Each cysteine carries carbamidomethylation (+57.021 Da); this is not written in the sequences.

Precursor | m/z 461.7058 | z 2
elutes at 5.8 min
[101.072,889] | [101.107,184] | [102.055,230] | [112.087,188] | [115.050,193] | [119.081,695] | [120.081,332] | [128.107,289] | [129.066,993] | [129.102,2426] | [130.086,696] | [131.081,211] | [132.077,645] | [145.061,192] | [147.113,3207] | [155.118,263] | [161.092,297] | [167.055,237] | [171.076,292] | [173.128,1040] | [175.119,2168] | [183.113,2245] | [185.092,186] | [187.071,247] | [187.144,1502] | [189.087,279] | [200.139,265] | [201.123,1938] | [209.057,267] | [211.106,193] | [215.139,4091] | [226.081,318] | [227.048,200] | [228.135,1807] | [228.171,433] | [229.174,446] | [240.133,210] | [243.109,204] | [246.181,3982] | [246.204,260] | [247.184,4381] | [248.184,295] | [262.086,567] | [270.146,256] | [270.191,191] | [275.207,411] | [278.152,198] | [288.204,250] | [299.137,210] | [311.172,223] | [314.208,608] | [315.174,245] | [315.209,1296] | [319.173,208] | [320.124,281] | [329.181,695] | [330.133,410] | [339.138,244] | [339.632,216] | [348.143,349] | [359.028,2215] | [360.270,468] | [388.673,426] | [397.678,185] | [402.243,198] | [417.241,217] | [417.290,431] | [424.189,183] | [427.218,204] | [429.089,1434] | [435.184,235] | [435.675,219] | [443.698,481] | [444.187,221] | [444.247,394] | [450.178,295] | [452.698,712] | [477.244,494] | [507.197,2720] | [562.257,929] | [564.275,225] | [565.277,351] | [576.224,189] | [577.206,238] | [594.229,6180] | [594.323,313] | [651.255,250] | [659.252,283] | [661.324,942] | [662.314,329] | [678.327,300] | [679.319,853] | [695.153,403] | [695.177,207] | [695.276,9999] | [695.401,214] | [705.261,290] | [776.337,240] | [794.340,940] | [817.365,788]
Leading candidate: GAVTSGCDR, very high
Formula: C34H59N13O15S | Monoisotopic mass: 921.3974 Da | Error: -0.4 ppm | Bonds covered: 6 of 8 | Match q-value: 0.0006 | Observed mass: 921.397 Da | Order not fixed by the main ion series: G1-A2, C7-D8
Annotation: a2 101.072, Imm-R-17 112.087, b2 129.066, y1 175.119, a3 200.139, b3 228.135, b4-18 311.172, b4 329.181, y6-18^2+ 339.138, y6-17^2+ 339.632, y6^2+ 348.143, y7-18^2+ 388.673, y7^2+ 397.678, y8-18^2+ 424.189, y3 450.178, prec-18^2+ 452.698, y4 507.197, y5-18 576.224, y5-17 577.206, y5 594.229, y6 695.276, y7-18 776.337, y7 794.340

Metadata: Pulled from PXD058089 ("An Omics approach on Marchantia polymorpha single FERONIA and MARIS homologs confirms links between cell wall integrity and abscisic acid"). Sample species: Marchantia polymorpha. Experimental condition: run type: fraction series; material: thallus with rhizoids; pooled conditions: Tak-1, Tak-2, Mpfer-1, Mpmri-1; extract: strong cation exchange fractionation; fraction: SCX fraction 5. Protein digestion was performed with trypsin. Fragmentation by HCD; spectra measured on Q Exactive Plus.